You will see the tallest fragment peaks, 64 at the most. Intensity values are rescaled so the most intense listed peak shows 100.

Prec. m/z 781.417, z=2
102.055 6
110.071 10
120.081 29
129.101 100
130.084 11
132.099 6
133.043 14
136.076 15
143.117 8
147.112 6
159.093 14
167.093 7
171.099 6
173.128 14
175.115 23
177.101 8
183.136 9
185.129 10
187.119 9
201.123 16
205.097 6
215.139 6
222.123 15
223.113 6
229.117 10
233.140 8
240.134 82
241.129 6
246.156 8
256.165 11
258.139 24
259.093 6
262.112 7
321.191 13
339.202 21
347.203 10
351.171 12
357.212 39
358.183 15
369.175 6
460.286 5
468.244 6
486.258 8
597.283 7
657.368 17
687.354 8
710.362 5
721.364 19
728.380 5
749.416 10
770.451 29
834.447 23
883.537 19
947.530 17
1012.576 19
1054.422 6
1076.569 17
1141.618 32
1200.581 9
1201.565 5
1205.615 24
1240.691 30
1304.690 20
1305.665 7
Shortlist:
* EKVEEILNM(ox)LTAR 0.99
Modified residues: oxidation on M9; Chemical formula: C66H116N18O23S; Calculated mass: 1560.8181 Da; Explained intensity: 48%; Bonds covered: 9 of 12; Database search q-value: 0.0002; Species: Homo sapiens; Neutral mass: 1560.819 Da
Marked peaks: a1+ = 102.06, b2-H2O+ = 240.13, y2+ = 246.16, b3-H2O+ = 339.20, y3+ = 347.20, b3+ = 357.21, y4+ = 460.29, b4-H2O+ = 468.24, b4+ = 486.26, b5-H2O+ = 597.28, y6-CH4SO+ = 657.37, y6+ = 721.36, b6+ = 728.38, p-CH4SO++ = 749.42, y7-CH4SO+ = 770.45, y7+ = 834.45, y8-CH4SO+ = 883.54, y8+ = 947.53, y9-CH4SO+ = 1012.58, y9+ = 1076.57, y10-CH4SO+ = 1141.62, y10+ = 1205.62, y11-CH4SO+ = 1240.69, y11+ = 1304.69

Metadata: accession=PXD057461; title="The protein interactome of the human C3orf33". Material from Homo sapiens was analysed. Conditions of this sample: strain: U2OS; material: cells; genotype: stable expression of 3xFlag-tagged C3orf33; treatment: anti-Flag affinity purification; medium: DMEM high glucose with 10% FBS; extract: anti-Flag bead eluate (3xFlag peptide competition). The proteins underwent trypsin digestion. Acquired on Q Exactive.